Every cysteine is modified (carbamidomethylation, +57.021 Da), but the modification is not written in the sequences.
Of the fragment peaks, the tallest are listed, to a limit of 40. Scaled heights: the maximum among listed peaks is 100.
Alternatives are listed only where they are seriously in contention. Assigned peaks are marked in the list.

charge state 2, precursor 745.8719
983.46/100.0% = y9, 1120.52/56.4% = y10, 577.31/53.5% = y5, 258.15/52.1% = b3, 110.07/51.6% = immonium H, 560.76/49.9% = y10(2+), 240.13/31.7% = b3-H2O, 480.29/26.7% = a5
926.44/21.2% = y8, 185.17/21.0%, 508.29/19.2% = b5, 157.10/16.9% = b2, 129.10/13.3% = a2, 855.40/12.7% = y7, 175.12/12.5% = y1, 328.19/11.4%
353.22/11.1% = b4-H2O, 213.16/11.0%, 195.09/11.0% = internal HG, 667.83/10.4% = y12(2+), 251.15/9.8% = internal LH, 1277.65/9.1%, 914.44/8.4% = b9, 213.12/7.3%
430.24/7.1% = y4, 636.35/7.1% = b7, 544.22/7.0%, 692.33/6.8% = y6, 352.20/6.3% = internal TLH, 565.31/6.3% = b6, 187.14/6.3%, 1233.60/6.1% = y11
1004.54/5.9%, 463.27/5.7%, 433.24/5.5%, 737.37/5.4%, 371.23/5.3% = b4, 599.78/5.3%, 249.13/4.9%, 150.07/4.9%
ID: GVTLHGAYDFGPTR [99%]
Mass error: -1.4 ppm
Backbone bonds with an ion: 10 of 13
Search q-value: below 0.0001
Species: Paracoccus denitrificans

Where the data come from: In terms of species, the sample is from Paracoccus denitrificans PD1222. Sample details: strain: PD1222; material: cells; time: mid-exponential phase; extract: SDS lysate, tryptic peptides (SP3). Proteolysis was carried out with trypsin. Measured on Q Exactive.